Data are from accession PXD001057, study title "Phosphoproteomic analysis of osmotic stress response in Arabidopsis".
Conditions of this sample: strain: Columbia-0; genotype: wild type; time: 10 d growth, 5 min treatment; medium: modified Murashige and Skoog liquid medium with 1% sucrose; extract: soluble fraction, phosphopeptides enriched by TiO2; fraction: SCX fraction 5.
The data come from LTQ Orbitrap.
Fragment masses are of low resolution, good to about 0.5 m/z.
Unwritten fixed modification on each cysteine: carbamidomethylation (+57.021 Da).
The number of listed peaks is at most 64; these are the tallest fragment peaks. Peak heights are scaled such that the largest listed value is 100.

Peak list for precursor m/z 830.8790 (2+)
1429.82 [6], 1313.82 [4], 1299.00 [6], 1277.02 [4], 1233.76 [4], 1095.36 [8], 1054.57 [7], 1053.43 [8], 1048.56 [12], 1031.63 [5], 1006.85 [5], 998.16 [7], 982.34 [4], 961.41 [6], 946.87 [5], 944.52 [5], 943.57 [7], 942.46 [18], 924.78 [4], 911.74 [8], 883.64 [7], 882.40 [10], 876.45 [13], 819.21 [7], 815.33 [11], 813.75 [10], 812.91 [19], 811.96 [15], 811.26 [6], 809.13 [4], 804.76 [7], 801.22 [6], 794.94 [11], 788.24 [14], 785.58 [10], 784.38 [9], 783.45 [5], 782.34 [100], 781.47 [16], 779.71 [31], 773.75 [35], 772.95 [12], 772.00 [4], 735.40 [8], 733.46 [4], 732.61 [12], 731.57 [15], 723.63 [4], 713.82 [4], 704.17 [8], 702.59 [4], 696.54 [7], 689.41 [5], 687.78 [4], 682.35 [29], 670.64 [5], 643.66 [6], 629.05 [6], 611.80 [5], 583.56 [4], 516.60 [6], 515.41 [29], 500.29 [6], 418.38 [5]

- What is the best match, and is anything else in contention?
  * SFQNNQLFS[Phospho]PSVGR [very high, 99%]

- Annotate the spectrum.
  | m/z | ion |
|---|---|
| 782.34 | precursor-H3PO4++ |
| 515.41 | y5 |
| 682.35 | y6 |
| 942.46 | y8 |
| 731.57 | y7-H3PO4 |
| 1048.56 | b9-H3PO4 |
| 815.33 | b7-NH3 |
| 1053.43 | y9-NH3 |
| 943.57 | y8 isotope |
| 811.26 | y7-H2O |
| 1429.82 | b12 |
| 961.41 | b8-H2O |
| 516.60 | y5 isotope |
| 418.38 | y4 |

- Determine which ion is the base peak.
  m/z 782.34 is labelled precursor-H3PO4++, which refers to the whole peptide after loss of phosphoric acid.

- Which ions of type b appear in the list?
  b12.